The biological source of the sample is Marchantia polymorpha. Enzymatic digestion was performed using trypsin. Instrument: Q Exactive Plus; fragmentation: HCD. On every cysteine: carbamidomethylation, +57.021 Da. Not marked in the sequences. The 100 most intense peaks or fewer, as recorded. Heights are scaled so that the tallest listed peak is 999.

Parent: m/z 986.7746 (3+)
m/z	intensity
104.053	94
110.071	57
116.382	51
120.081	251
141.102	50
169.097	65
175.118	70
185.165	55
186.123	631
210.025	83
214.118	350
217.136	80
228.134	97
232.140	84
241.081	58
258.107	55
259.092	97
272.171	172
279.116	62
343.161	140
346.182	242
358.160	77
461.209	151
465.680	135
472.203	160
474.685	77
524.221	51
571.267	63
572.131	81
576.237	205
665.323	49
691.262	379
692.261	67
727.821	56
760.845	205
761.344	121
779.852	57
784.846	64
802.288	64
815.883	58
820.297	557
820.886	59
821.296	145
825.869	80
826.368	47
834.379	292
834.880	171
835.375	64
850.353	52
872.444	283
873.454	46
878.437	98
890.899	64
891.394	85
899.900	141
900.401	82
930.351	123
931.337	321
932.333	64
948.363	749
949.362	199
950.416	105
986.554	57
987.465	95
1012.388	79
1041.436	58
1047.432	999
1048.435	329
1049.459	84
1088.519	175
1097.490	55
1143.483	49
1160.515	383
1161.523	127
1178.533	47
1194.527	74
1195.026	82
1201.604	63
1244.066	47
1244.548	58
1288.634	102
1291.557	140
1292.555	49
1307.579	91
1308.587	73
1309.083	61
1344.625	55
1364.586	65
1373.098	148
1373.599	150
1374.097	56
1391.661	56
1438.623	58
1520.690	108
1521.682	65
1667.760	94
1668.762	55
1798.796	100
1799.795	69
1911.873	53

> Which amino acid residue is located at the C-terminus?
Arginine, written R.

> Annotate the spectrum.
mz,ion
175.118,y1 +R
232.140,y2 +G
346.182,y3 +N
461.209,y4 +D
576.237,y5 +D
691.262,y6 +D
820.297,y7 +E
948.363,y8 +Q
474.685,y8++
1047.432,y9 +V
524.221,y9++
1160.515,y10 +I
1291.557,y11 +M
1438.623,y12 +F
1194.527,y21++
1244.066,y22++ +V
1373.098,y24++ +EE
214.118,b2 +NV
343.161,b3 +E
472.203,b4 +E
571.267,b5 +V
878.437,b8 +GLH
1520.690,b14
760.845,b14++
1667.760,b15 +F
834.379,b15++
1798.796,b16 +M
899.900,b16++
1911.873,b17 +I
802.288,y7-H2O
930.351,y8-H2O
931.337,y8-NH3
465.680,y8-H2O++
1143.483,y10-NH3
825.869,b15-NH3++
890.899,b16-H2O++
891.394,b16-NH3++
186.123,a2
228.134,VQ internal
241.081,EE-H2O internal
258.107,QE internal
259.092,EE internal
279.116,FM internal
358.160,VEE internal
104.053,imm(M)
110.071,imm(H)
120.081,imm(F)
692.261,y6 M+1
761.344,b14++ M+1
821.296,y7 M+1
826.368,b15-NH3++ M+1
834.880,b15++ M+1
835.375,b15++ M+2
900.401,b16++ M+1
932.333,y8-NH3 M+1
949.362,y8 M+1
1048.435,y9 M+1
1161.523,y10 M+1
1195.026,y21++ M+1
1292.555,y11 M+1
1373.599,y24++ M+1
1374.097,y24++ M+2
1521.682,b14 M+1
1668.762,b15 M+1
1799.795,b16 M+1

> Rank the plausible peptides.
- NVEEVGLHPGTEEEFMIVQEDDDNGR | 0.99

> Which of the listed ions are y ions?
y1, y2, y3, y4, y5, y6, y7, y8, y9, y10, y11, y12, y21, y22 and y24.

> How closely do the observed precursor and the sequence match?
Computed m/z 986.7734, giving +1.2 ppm error.

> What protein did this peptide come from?
S1 motif domain-containing protein (AXG93_2909s1020, A0A176WBY4), residues 152 to 177; number of other genes with the same peptide: 1.